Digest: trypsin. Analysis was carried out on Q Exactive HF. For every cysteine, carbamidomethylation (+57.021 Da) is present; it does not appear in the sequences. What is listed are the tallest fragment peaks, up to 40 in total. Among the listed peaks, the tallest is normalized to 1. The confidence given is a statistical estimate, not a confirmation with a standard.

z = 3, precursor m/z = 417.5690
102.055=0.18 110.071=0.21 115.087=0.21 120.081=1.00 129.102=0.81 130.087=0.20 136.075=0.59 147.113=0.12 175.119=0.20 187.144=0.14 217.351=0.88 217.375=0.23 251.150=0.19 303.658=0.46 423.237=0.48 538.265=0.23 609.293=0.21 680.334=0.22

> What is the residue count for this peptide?
Peptide length = 11 residues.

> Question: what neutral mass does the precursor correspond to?
The calculation (m/z − 1.00728) × 3 returns 1249.685 Da.

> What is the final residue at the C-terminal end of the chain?
R, that is, arginine.

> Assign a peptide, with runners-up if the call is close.
KVMLVAADTFR
Confidence: confident

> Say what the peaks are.
immonium F 120.081
y1 175.119
y3 423.237
y4 538.265
y5 609.293
y6 680.334